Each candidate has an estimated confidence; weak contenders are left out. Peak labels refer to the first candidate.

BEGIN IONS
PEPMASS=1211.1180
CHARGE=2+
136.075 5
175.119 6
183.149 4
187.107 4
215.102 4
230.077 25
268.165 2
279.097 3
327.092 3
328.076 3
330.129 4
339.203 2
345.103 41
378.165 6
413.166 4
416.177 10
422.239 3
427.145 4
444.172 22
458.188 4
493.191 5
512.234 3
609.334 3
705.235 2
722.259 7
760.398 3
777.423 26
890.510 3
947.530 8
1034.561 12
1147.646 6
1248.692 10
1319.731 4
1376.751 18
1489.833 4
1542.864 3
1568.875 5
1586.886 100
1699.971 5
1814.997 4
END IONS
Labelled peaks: 1586.886 is y16 | 345.103 is b3 | 777.423 is y7 | 230.077 is b2 | 444.172 is b4 | 1376.751 is y14 | 1034.561 is y10 | 416.177 is a4 | 1248.692 is y12 | 947.530 is y9 | 722.259 is b6 | 1147.646 is y11 | 378.165 is int DVY | 175.119 is y1 | 1568.875 is y16-H2O | 136.075 is immonium Y | 493.191 is int DDVY | 1699.971 is y17 | 1319.731 is y13 | 330.129 is int DDV | 215.102 is int DV | 1814.997 is y18 | 427.145 is b4-NH3 | 1489.833 is y15 | 187.107 is int DV-CO | 760.398 is y7-NH3 | 279.097 is int YD | 609.334 is y5 | 328.076 is b3-NH3 | 327.092 is b3-H2O | 890.510 is y8 | 268.165 is int PIG | 705.235 is b6-NH3 | 339.203 is int PIGA
Top hit: NDDVYDIPIGATLSGLPAGTLYR
Posterior probability: 99%
Mods: none; Formula: C108H169N27O36; Theoretical neutral mass: 2420.2224 Da; Error: -0.4 ppm; Intensity explained: 94%; Bonds covered: 17 of 22; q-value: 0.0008; Residues whose order the peaks leave open: N1-D2, P17-A18, G19-Y22

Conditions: Species listed for the study: Spodoptera frugiperda and Trichoplusia ni. Conditions of this sample: strain: Sf21; material: cells; extract: tryptic peptides, high pH reversed-phase prefractionated; method: MaxQuant Andromeda peak list, HCD FTMS. Digest: trypsin. These are deconvoluted peaks, so an ion of higher charge, the precursor included, can appear at its 1+ m/z.